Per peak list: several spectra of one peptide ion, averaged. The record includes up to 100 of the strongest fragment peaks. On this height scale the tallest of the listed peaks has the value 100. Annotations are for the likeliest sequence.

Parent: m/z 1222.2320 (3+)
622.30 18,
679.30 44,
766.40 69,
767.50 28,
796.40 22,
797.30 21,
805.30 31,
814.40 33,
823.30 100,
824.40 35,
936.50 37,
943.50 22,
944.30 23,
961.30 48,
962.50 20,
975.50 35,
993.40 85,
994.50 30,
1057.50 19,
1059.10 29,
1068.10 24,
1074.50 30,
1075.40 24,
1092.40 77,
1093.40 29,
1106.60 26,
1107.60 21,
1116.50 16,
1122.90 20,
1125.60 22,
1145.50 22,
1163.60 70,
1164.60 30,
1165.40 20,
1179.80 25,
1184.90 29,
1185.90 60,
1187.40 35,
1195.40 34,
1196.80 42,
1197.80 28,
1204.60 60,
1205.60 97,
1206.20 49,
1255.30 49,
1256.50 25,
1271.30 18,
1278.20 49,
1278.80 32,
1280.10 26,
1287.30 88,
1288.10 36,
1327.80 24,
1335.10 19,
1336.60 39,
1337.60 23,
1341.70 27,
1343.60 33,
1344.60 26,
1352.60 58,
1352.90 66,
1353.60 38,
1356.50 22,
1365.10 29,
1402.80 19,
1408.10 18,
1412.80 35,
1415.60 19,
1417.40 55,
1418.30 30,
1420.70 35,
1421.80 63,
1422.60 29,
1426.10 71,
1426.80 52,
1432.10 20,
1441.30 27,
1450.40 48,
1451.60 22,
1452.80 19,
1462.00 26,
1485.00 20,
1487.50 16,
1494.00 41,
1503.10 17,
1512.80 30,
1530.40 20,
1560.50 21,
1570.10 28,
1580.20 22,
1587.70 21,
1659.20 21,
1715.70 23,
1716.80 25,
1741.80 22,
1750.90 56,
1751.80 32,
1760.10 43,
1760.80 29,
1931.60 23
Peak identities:
mz,ion
622.30,y5
679.30,y6
766.40,y7
823.30,y8
936.50,y9
993.40,y10
1106.60,y11
1163.60,y12
1420.70,y15
975.50,y20 2+
1068.10,y22 2+
1125.60,y23 2+
1205.60,y24 2+
1287.30,y25 2+
1352.90,y26 2+
1426.10,y27 2+
1462.00,y28 2+
1570.10,y30 2+
814.40,b8
961.30,b9
1092.40,b10
1415.60,b12
1530.40,b13
1587.70,b14
1715.70,b15
1931.60,b17
1122.90,b20 2+
1195.40,b22 2+
1280.10,b24 2+
1336.60,b25 2+
1365.10,b26 2+
1421.80,b27 2+
1450.40,b28 2+
1494.00,b29 2+
1580.20,b31 2+
1760.10,b34 2+
1145.50,y12-H2O
796.40,b8-H2O
944.30,b9-NH3
1074.50,b10-H2O
1057.50,b19-H2O 2+
1327.80,b25-H2O 2+
1412.80,b27-H2O 2+
1441.30,b28-H2O 2+
1750.90,b34-H2O 2+
767.50,y7 isotope
824.40,y8 isotope
994.50,y10 isotope
1075.40,b10-H2O isotope
1093.40,b10 isotope
1107.60,y11 isotope
1164.60,y12 isotope
1716.80,b15 isotope
Proposed peptides: {"GLNELDTAFMYC(cam)DGQSESILGSLGLGLGSGDC(cam)TVK": "99%"}
Chemical formula: C154H246N40O57S3
Theoretical neutral mass: 3663.6743 Da
Bond coverage: 23 of 34
Protein match: Aflatoxin B1 aldehyde reductase member 2 (Akr7a2, Q8CG45)
Position in protein: 75-109
Organism: Rattus norvegicus

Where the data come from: The sample derives from Rattus norvegicus. Precursors were fragmented using CID. Fragment m/z values are accurate only to about 0.5.